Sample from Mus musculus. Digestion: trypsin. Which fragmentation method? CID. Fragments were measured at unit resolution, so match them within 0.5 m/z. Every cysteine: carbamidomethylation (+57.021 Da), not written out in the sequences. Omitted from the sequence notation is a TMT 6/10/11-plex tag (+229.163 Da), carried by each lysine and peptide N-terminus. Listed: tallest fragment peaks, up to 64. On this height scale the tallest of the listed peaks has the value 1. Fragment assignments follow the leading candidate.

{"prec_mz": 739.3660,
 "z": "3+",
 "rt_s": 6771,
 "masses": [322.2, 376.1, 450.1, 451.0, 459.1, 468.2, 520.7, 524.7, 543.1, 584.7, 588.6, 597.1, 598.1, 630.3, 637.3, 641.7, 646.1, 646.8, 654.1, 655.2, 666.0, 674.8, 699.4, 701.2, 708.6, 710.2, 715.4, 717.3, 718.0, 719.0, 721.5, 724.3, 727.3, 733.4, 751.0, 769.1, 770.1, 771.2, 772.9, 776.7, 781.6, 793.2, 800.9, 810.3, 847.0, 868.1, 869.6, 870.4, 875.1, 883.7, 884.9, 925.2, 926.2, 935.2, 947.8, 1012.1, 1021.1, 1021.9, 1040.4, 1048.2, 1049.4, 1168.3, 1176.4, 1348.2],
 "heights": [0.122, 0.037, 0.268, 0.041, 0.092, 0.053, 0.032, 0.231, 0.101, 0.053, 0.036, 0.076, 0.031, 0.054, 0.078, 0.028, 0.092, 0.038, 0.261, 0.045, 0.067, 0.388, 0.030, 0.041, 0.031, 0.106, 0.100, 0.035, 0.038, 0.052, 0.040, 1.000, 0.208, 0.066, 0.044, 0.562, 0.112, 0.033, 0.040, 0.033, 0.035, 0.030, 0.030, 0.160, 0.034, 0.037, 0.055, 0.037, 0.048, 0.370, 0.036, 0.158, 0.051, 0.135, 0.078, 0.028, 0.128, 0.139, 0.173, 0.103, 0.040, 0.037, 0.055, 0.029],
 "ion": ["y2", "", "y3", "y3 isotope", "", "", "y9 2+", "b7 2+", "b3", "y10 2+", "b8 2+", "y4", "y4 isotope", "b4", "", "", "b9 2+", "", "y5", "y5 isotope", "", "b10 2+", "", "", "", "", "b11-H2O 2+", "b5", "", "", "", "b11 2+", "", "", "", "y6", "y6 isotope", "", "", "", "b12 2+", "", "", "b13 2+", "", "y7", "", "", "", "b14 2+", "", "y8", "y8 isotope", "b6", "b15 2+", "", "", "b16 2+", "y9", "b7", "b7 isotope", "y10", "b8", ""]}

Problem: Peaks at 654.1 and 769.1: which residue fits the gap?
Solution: The interval measures 115.0 and matches aspartate (D), residue mass 115.0.

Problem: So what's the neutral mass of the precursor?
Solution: Mass (neutral) 2215.076 Da, computed as (m/z − 1.00728) × 3.

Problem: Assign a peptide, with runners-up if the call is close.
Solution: EALSSW(+31.99)LQDGVDGFQFR (fairly confident)

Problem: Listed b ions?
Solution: b3, b4, b5, b6, b7, b8, b9, b10, b11, b12, b13, b14, b15 and b16.

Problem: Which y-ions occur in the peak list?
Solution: y2, y3, y4, y5, y6, y7, y8, y9 and y10.

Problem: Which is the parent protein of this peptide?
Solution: Amino acid transporter heavy chain SLC3A2 (Slc3a2, P10852), residues 226 to 242.

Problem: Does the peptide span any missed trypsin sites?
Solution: Missed cleavages: none.